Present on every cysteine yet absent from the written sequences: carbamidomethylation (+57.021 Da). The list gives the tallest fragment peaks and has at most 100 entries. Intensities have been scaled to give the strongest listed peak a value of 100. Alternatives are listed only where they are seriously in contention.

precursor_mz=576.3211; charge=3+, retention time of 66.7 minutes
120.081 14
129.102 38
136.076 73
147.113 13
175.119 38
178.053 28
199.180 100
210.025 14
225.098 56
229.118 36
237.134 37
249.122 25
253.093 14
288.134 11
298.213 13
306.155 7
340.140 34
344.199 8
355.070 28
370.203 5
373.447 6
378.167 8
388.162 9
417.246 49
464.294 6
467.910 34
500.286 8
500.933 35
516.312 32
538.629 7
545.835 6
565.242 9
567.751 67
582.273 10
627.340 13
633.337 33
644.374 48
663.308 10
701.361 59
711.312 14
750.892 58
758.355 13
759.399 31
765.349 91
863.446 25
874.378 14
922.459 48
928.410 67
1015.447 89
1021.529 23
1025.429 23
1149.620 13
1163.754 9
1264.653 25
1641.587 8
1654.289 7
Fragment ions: [(136.076, "Y immonium"), (175.119, "y1"), (199.180, "a2"), (378.167, "internal VYD"), (417.246, "y3"), (467.910, "y11^3"), (500.933, "y12^3"), (516.312, "y4"), (538.629, "y13^3"), (627.340, "y5-17"), (644.374, "y5"), (701.361, "y11^2"), (750.892, "y12^2"), (759.399, "y6"), (922.459, "y7"), (1021.529, "y8"), (1149.620, "y9"), (1264.653, "y10")]
Ranking:
- LIVHDKVYDQVLER (prob. 99%)
Formula: C78H127N21O23
Calculated monoisotopic mass: 1725.9414 Da
Precursor error: +0.1 ppm
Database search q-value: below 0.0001
Organism: Caenorhabditis elegans
Stretches of unproven order: L12-E13

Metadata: The sample was obtained from Caenorhabditis elegans. Sample conditions: material: whole worms; extract: tryptic digest of worm lysate. Enzyme used for proteolysis: trypsin. The instrument used was Q Exactive.